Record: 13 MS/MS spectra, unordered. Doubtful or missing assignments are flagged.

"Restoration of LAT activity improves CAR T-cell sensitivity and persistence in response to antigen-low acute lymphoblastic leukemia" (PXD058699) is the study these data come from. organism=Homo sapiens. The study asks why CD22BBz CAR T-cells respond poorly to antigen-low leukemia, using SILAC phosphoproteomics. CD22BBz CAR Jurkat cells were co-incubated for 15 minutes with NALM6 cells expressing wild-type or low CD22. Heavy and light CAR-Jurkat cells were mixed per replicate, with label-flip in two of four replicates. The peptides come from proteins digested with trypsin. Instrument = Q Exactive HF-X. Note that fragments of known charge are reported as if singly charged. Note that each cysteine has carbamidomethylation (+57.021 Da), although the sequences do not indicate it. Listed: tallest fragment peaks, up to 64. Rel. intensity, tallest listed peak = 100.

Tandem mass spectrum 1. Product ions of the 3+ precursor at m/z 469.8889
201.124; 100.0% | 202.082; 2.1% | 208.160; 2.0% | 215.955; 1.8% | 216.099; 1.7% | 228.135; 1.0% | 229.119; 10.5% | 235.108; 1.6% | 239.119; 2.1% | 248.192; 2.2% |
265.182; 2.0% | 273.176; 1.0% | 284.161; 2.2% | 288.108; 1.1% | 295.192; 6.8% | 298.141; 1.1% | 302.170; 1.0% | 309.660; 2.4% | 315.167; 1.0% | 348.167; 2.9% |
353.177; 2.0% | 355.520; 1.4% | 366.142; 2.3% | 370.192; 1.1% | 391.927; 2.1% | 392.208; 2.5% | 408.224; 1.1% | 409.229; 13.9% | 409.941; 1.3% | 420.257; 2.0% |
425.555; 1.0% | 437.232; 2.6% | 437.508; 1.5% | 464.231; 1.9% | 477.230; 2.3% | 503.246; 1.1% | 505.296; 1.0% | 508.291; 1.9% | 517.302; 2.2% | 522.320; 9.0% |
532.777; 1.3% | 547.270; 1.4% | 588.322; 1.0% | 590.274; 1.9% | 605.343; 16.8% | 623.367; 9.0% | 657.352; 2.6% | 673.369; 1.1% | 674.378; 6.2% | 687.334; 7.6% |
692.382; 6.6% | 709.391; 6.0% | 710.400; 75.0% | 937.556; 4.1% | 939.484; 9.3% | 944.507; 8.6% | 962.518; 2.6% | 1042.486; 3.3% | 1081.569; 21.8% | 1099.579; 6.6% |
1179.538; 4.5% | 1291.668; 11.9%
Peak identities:
508.291	y(4)+
605.343	y(5)+ +P
1042.486	y(8)+ +NRS[Phospho]
1179.538	y(9)+ +H
590.274	y(9)++
229.119	b(2)+ +EV
588.322	y(5)-NH3+
944.507	y(8)-H3PO4+
1081.569	y(9)-H3PO4+
348.167	b(3)-H2O+
309.660	b(5)-H2O++
353.177	b(6)-H3PO4++
201.124	a(2)+
437.232	precursor-H3PO4+++
235.108	SF internal
284.161	PVS internal
Peptide: EVHNRS[Phospho]PVSFR (90%)
Chemical formula: C57H91N20O20P
Monoisotopic mass: 1406.6456 Da
Neutral mass: 1406.645 Da

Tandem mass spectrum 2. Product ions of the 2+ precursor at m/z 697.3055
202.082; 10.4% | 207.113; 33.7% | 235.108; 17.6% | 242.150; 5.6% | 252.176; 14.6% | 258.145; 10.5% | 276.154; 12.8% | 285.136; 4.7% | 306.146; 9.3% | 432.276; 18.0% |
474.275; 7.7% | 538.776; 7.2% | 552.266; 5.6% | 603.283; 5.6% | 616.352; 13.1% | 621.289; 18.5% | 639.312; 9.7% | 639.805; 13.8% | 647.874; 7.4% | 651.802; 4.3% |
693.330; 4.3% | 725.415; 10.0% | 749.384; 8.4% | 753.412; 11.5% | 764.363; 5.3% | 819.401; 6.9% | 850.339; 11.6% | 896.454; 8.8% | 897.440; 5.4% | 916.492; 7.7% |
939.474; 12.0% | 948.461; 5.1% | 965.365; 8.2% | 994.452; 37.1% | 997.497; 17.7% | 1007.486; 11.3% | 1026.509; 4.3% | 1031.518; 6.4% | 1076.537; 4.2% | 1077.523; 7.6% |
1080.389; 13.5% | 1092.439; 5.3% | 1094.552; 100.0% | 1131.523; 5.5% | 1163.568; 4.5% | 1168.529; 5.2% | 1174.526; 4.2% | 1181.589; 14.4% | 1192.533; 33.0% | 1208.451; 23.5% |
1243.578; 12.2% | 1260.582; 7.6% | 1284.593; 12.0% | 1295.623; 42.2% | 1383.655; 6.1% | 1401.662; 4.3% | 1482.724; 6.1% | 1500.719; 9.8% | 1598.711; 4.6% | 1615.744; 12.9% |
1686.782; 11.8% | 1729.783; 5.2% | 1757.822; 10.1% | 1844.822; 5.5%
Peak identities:
276.154	y(2)+ +EK
552.266	y(4)+ +FE
1192.533	y(9)+
202.082	b(2)+ +NS
258.145	y(2)-H2O+
621.289	y(5)-H3PO4+
749.384	y(6)-H3PO4+
896.454	y(7)-H3PO4+
997.497	y(8)-H3PO4+
1094.552	y(9)-H3PO4+
1174.526	y(9)-H2O+
1181.589	y(10)-H3PO4+
474.275	PTFK internal
Peptide: NSPTFKS[Phospho]FEEK (99%)
Chemical formula: C59H89N14O23P
Monoisotopic mass: 1392.5963 Da
Neutral mass: 1392.596 Da

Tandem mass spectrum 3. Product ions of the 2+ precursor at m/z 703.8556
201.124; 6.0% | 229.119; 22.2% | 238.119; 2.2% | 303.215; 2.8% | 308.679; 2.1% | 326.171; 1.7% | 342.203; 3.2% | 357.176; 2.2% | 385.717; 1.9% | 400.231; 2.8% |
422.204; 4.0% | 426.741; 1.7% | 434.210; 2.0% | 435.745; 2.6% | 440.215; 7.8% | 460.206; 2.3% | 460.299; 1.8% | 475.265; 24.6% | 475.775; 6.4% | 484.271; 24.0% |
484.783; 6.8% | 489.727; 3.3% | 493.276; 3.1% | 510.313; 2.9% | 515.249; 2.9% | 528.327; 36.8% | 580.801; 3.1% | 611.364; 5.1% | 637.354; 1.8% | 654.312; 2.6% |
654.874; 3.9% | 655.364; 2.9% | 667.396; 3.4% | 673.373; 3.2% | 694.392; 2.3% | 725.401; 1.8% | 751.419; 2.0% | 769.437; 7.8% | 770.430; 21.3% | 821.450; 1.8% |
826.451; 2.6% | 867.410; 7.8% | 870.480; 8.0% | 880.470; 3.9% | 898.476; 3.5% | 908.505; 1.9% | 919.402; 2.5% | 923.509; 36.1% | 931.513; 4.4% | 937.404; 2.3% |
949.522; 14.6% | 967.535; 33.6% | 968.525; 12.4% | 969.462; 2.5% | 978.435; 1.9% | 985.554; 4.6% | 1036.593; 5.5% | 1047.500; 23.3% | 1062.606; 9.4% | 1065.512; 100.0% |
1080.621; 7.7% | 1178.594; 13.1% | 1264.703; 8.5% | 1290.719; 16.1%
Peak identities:
303.215	y(2)+ +RK
528.327	y(4)+ +PQ
867.410	y(7)+ +GTT[Phospho]
434.210	y(7)++
1065.512	y(9)+ +PT
1178.594	y(10)+ +I
229.119	b(2)+ +LD
342.203	b(3)+ +I
510.313	y(4)-H2O+
611.364	y(5)-H3PO4+
769.437	y(7)-H3PO4+
870.480	y(8)-H3PO4+
435.745	y(8)-H3PO4++
967.535	y(9)-H3PO4+
1047.500	y(9)-H2O+
484.271	y(9)-H3PO4++
1080.621	y(10)-H3PO4+
580.801	y(10)-H2O++
201.124	a(2)+
654.874	precursor-H3PO4++
326.171	DIP internal
357.176	PTGT internal
Peptide: LDIPTGTT[Phospho]PQRK (98%)
Chemical formula: C57H100N17O22P
Monoisotopic mass: 1405.6966 Da
Neutral mass: 1405.697 Da

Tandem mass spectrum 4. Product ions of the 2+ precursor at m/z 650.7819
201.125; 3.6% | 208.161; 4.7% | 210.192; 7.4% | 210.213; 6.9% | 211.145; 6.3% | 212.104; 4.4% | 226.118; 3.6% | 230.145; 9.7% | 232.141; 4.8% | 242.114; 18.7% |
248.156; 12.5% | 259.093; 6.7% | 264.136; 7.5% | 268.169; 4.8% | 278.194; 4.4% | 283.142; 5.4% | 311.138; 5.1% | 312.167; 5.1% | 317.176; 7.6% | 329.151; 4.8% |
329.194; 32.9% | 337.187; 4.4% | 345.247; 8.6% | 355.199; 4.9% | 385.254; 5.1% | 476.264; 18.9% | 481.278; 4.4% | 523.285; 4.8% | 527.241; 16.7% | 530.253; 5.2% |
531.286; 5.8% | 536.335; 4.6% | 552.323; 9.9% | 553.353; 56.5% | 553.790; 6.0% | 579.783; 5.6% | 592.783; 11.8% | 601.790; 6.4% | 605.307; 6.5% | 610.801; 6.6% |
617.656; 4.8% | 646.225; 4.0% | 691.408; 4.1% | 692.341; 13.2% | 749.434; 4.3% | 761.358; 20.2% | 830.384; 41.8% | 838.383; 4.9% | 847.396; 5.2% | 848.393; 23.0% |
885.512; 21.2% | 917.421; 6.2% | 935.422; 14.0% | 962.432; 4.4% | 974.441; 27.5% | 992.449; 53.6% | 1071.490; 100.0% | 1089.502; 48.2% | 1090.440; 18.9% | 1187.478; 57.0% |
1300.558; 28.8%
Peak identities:
232.141	y(2)+ +GR
329.194	y(3)+ +P
476.264	y(4)+ +F
605.307	y(5)+ +E
692.341	y(6)+ +S
1187.478	y(11)+
211.145	b(2)+ +LP
268.169	b(3)+ +G
355.199	b(4)+ +S
312.167	y(3)-NH3+
761.358	y(7)-H3PO4+
848.393	y(8)-H3PO4+
935.422	y(9)-H3PO4+
992.449	y(10)-H3PO4+
1089.502	y(11)-H3PO4+
337.187	b(4)-H2O+
601.790	precursor-H3PO4++
1300.558	precursor+
242.114	PGS internal
Peptide: LPGSSS[Phospho]SEFPGR (90%); or LPGSS[Phospho]SSEFPGR (5%)
Too few site-determining ions to place the modification firmly.
Chemical formula: C52H82N15O22P
Monoisotopic mass: 1299.5496 Da
Neutral mass: 1299.549 Da

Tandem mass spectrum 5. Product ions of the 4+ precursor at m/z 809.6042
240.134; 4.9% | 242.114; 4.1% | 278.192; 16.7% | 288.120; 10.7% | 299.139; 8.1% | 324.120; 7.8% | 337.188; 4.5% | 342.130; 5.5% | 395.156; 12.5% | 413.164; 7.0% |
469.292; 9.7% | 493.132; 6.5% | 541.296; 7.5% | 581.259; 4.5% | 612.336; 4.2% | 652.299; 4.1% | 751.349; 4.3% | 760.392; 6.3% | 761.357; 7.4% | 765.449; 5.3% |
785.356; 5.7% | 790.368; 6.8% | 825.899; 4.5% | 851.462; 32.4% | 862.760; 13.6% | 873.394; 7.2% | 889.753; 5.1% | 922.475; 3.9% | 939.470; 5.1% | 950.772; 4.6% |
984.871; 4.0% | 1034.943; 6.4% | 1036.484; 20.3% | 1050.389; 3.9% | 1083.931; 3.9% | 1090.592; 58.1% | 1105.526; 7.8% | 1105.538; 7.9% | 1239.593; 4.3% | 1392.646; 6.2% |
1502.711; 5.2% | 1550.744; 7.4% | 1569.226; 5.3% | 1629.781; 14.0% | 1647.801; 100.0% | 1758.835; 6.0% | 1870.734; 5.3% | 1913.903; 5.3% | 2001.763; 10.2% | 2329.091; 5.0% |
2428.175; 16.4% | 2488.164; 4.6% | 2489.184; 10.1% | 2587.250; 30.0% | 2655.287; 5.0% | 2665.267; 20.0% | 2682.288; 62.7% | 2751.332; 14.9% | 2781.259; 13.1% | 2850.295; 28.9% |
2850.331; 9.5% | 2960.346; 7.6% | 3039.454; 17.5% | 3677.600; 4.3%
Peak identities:
469.292	y(4)+
873.394	y(15)++
288.120	b(3)+ +TGE
939.470	y(8)-NH3+
1239.593	y(11)-H3PO4+
1550.744	y(14)-H3PO4+
1647.801	y(15)-H3PO4+
1913.903	y(17)-H3PO4+
2489.184	y(22)-H3PO4+
2850.295	y(25)-H3PO4+
785.356	b(8)-H3PO4+
1392.646	b(13)-H3PO4+
Peptide: TGEPS[Phospho]PPHDILHEPPDVVS[Phospho]DDEKDHGKK (90%)
Chemical formula: C132H205N37O54P2
Monoisotopic mass: 3234.3908 Da
Neutral mass: 3234.388 Da

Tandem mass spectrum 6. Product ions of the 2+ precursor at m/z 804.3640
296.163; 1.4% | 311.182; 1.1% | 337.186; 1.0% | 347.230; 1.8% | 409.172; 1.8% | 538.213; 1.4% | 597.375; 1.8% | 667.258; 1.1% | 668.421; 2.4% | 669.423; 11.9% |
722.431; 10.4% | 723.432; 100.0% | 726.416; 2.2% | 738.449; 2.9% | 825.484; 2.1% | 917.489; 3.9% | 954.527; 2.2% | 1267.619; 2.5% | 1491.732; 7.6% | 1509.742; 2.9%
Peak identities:
347.230	y(3)+ +SLK
597.375	y(5)+ +HL
726.416	y(6)+ +E
825.484	y(7)+ +V
954.527	y(8)+ +E
1267.619	y(11)-H3PO4+
Peptide: ELS[Phospho]DEEVEHLSLK (90%)
Chemical formula: C65H107N16O29P
Monoisotopic mass: 1606.7127 Da
Neutral mass: 1606.713 Da

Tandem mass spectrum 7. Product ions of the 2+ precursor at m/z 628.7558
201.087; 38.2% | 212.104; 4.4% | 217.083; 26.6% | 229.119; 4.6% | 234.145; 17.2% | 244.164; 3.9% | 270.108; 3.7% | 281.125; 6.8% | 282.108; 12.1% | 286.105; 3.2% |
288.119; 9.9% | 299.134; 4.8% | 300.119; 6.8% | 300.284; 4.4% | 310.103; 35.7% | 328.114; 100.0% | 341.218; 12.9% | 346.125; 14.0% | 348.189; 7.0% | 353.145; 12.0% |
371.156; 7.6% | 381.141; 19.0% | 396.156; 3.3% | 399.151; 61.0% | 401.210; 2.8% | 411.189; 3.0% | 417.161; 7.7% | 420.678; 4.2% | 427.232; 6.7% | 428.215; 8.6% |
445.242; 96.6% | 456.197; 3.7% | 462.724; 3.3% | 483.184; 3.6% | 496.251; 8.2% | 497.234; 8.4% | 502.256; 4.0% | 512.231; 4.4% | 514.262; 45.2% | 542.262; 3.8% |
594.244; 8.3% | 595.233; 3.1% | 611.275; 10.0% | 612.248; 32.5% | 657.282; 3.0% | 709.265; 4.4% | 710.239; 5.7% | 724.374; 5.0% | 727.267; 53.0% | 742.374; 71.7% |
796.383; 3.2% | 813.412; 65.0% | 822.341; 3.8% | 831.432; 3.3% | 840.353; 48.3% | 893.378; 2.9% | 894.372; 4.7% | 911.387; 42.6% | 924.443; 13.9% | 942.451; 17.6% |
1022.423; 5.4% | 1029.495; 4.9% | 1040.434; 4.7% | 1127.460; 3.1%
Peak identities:
234.145	y(2)+ +SK
348.189	y(3)+ +N
445.242	y(4)+ +P
612.248	y(5)+ +S[Phospho]
727.267	y(6)+ +D
840.353	y(7)+ +L
420.678	y(7)++
911.387	y(8)+ +A
456.197	y(8)++
1040.434	y(9)+ +E
1127.460	y(10)+ +S
217.083	b(2)+ +ES
346.125	b(3)+ +E
417.161	b(4)+ +A
427.232	y(4)-H2O+
428.215	y(4)-NH3+
514.262	y(5)-H3PO4+
709.265	y(6)-H2O+
710.239	y(6)-NH3+
742.374	y(7)-H3PO4+
822.341	y(7)-H2O+
813.412	y(8)-H3PO4+
893.378	y(8)-H2O+
894.372	y(8)-NH3+
942.451	y(9)-H3PO4+
1022.423	y(9)-H2O+
1029.495	y(10)-H3PO4+
328.114	b(3)-H2O+
399.151	b(4)-H2O+
512.231	b(5)-H2O+
201.087	EA internal
212.104	PN internal
229.119	LD internal
270.108	SEA-H2O internal
281.125	PNS-H2O internal
288.119	SEA internal
299.134	PNS internal
Peptide: ESEALDS[Phospho]PNSK (99%)
Chemical formula: C47H78N13O25P
Monoisotopic mass: 1255.4969 Da
Neutral mass: 1255.497 Da

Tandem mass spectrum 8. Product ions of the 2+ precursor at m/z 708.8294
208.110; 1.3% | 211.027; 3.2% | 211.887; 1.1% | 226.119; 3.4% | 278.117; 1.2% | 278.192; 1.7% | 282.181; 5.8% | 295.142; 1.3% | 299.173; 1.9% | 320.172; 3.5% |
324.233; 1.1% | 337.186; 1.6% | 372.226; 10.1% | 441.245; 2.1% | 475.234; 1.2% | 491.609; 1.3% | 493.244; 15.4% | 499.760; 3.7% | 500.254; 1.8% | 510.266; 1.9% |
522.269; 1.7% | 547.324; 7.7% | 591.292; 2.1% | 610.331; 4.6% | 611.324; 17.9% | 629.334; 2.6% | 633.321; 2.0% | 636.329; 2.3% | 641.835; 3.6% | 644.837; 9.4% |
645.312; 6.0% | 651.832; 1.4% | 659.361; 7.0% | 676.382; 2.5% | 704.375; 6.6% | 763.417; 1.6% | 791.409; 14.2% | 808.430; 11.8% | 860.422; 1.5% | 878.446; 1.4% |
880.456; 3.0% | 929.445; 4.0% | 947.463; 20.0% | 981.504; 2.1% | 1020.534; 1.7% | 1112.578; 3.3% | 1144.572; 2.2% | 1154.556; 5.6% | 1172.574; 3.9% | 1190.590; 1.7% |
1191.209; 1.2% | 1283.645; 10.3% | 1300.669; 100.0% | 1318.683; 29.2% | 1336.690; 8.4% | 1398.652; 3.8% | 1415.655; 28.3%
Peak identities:
372.226	y(3)+ +PQK
320.172	b(2)+ +RY
591.292	b(5)+ +PSS
704.375	b(6)+ +I
791.409	b(7)+ +S
878.446	b(8)+ +S
441.245	y(4)-H3PO4+
947.463	b(9)-H3PO4+
1172.574	b(11)-H3PO4+
676.382	a(6)+
763.417	a(7)+
Peptide: RYPSSISSS[Phospho]PQK (98%)
Chemical formula: C57H94N17O23P
Monoisotopic mass: 1415.6446 Da
Neutral mass: 1415.644 Da

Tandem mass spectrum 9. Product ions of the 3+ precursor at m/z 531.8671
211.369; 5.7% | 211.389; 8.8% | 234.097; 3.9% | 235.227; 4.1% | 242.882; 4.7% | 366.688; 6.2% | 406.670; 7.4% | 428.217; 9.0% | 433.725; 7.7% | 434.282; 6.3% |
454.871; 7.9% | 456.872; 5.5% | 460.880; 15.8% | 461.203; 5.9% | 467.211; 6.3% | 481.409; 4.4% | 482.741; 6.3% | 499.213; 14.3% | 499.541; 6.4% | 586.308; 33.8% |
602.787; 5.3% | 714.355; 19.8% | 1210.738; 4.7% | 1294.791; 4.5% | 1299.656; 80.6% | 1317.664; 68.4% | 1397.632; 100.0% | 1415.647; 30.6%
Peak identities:
499.213	y(8)++
Peptide: S[Phospho]EYHMFTHSCSK (25%); or SEY[Phospho]HMFTHSCSK (15%); or SEYHMFT[Phospho]HSCSK (10%); or SEYHMFTHS[Phospho]CSK (5%)
Too few site-determining ions to place the modification firmly.
Neutral mass: 1592.579 Da

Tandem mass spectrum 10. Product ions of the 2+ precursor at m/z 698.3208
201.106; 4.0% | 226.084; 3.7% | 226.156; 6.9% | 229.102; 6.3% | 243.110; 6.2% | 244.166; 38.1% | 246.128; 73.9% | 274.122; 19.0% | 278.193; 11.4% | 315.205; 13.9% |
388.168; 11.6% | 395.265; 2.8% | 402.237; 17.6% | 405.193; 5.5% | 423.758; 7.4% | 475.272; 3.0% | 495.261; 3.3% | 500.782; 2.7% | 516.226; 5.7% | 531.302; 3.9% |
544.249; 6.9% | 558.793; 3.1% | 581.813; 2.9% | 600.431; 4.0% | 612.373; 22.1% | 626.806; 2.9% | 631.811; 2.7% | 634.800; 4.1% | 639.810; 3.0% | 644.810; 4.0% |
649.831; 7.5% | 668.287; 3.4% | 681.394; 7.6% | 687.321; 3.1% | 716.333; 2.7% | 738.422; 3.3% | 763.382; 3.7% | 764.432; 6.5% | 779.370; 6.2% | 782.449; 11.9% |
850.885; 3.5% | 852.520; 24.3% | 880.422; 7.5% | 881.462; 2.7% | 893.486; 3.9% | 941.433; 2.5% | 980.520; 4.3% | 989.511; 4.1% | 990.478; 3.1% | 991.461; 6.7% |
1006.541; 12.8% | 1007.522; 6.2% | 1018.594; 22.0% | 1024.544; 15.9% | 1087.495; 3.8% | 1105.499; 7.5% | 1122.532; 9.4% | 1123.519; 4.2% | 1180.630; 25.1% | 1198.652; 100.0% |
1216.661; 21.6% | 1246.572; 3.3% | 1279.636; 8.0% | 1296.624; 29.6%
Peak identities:
244.166	y(2)+ +PK
315.205	y(3)+ +A
402.237	y(4)+ +S
612.373	y(6)+ +PI
779.370	y(7)+ +S[Phospho]
880.422	y(8)+ +T
1122.532	y(10)+ +NQ
274.122	b(2)+ +CL
388.168	b(3)+ +N
516.226	b(4)+ +Q
226.156	y(2)-H2O+
681.394	y(7)-H3PO4+
782.449	y(8)-H3PO4+
990.478	y(9)-H2O+
991.461	y(9)-NH3+
1024.544	y(10)-H3PO4+
1105.499	y(10)-NH3+
246.128	a(2)+
243.110	NQ internal
Peptide: CLNQTS[Phospho]PISAPK (99%)
Chemical formula: C55H95N16O22PS
Monoisotopic mass: 1394.6265 Da
Neutral mass: 1394.627 Da

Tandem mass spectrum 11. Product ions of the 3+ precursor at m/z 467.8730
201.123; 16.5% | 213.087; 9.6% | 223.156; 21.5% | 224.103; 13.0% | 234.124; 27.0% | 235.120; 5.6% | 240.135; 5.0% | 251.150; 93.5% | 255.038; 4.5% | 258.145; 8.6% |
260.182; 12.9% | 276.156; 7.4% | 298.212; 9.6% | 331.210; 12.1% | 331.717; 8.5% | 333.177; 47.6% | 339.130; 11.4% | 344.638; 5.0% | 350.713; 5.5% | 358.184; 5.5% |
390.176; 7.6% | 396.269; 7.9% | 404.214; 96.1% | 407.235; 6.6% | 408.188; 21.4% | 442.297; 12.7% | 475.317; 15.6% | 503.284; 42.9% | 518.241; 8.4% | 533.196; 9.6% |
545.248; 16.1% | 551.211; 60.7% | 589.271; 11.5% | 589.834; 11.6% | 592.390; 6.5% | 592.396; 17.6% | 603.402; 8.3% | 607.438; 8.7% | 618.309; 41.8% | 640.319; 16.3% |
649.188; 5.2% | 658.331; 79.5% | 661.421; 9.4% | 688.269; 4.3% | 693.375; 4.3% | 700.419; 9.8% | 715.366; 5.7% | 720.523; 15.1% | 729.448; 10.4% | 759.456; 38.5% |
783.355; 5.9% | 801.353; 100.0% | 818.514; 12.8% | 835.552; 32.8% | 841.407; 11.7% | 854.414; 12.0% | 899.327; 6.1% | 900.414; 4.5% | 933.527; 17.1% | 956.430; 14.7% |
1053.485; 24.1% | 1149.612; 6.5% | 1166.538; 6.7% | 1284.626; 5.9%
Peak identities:
276.156	y(2)+ +EK
333.177	y(3)+ +G
404.214	y(4)+ +A
503.284	y(5)+ +V
618.309	y(6)+ +D
715.366	y(7)+ +P
358.184	y(7)++
251.150	b(2)+ +LH
899.327	b(8)+
258.145	y(2)-H2O+
841.407	y(9)-H3PO4+
956.430	y(10)-H3PO4+
1053.485	y(11)-H3PO4+
589.271	b(6)-H3PO4+
801.353	b(8)-H3PO4+
900.414	b(9)-H3PO4+
223.156	a(2)+
213.087	PD internal
235.120	HP internal
649.188	PDGS[Phospho]PD internal
Peptide: LHPDGS[Phospho]PDVAGEK (99%)
Chemical formula: C56H89N16O24P
Monoisotopic mass: 1400.5973 Da
Neutral mass: 1400.597 Da

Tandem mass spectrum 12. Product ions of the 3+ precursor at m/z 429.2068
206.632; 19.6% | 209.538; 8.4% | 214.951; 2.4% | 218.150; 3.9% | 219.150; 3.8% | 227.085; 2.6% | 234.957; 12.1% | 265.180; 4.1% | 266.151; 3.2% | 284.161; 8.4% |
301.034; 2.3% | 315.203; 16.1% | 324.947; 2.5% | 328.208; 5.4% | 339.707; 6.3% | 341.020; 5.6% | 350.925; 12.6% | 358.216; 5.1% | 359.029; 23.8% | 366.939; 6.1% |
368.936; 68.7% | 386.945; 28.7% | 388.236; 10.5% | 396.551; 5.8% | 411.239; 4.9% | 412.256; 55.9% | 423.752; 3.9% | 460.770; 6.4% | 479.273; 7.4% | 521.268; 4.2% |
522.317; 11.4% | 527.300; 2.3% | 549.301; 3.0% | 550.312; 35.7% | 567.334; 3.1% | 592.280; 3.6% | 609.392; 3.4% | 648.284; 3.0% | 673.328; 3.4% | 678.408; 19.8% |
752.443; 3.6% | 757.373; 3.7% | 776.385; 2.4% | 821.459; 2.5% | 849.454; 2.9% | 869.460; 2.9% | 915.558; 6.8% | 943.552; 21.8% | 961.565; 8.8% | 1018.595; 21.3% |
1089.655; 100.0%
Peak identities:
218.150	y(2)+ +AK
315.203	y(3)+ +P
412.256	y(4)+ +P
206.632	y(4)++
648.284	b(6)-H3PO4+
776.385	b(7)-H3PO4+
521.268	b(10)-H3PO4++
396.551	precursor-H3PO4+++
Peptide: S[Phospho]ARLS[Phospho]AKPPAK (99%)
Chemical formula: C49H90N16O20P2
Monoisotopic mass: 1284.5993 Da
Neutral mass: 1284.599 Da

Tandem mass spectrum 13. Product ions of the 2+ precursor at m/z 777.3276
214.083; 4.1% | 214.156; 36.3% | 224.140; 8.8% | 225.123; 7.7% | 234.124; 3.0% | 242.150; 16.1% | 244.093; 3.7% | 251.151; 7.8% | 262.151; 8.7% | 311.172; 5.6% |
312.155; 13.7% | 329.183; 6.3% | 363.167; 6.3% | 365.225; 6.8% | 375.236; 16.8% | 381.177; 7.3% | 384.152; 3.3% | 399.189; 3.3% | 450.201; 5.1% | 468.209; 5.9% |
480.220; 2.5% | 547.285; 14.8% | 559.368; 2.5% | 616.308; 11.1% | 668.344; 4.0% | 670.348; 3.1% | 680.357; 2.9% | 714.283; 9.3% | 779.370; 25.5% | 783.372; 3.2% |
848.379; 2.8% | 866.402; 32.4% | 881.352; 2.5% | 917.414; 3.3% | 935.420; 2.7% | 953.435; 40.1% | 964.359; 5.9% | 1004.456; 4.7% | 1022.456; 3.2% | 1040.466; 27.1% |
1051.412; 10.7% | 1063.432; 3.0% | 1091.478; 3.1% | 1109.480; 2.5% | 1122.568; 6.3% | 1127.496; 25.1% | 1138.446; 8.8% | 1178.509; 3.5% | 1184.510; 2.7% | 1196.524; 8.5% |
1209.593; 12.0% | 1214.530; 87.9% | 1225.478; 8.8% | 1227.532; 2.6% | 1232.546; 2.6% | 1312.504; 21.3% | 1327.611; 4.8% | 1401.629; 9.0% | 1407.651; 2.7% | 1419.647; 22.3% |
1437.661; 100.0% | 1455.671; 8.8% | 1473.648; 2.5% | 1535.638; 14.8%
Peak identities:
262.151	y(2)+ +SR
375.236	y(3)+ +I
547.285	y(5)+ +GD
714.283	y(6)+ +S[Phospho]
1051.412	y(9)+ +SSY
1138.446	y(10)+ +S
1225.478	y(11)+ +S
1312.504	y(12)+ +S
242.150	b(2)+ +QL
329.183	b(3)+ +S
616.308	y(6)-H3PO4+
779.370	y(7)-H3PO4+
866.402	y(8)-H3PO4+
953.435	y(9)-H3PO4+
1040.466	y(10)-H3PO4+
1127.496	y(11)-H3PO4+
1214.530	y(12)-H3PO4+
1327.611	y(13)-H3PO4+
224.140	b(2)-H2O+
225.123	b(2)-NH3+
311.172	b(3)-H2O+
312.155	b(3)-NH3+
399.189	b(4)-NH3+
214.156	a(2)+
Peptide: QLSSSSSYS[Phospho]GDISR (99%)
Chemical formula: C59H97N18O29P
Monoisotopic mass: 1552.6406 Da
Neutral mass: 1552.641 Da